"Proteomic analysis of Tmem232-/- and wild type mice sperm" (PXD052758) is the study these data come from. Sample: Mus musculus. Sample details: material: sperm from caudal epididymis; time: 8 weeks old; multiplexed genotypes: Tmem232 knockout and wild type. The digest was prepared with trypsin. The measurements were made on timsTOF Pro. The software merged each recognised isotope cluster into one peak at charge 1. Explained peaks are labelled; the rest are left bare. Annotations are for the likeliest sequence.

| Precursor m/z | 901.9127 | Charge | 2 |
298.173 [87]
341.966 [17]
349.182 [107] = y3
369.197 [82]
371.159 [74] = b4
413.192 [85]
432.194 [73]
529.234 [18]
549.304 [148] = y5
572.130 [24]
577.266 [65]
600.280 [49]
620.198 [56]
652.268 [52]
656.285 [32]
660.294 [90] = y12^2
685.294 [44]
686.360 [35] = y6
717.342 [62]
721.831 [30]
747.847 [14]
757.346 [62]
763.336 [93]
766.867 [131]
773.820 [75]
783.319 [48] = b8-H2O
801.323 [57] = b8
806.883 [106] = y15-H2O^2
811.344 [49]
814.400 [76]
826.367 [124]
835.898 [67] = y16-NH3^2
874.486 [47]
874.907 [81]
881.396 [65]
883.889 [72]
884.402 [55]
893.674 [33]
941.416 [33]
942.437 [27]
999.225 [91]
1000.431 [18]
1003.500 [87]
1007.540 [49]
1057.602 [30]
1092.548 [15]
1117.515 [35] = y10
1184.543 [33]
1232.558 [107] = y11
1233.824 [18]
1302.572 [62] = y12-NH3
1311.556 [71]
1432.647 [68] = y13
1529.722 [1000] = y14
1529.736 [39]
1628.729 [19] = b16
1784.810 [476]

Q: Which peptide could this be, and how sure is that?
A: DGTPLSDDQSTHTVSSR
Confidence: 0.99

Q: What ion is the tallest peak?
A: Identity of m/z 1529.722: y14 - the last 14 residues (PLSDDQSTHTVSSR), charge 1+.

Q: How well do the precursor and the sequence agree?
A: Calculated m/z 901.9112 implies an error of +1.7 ppm.

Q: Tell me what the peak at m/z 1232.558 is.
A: m/z 1232.558: y11, the last 11 residues (DDQSTHTVSSR), charge 1+.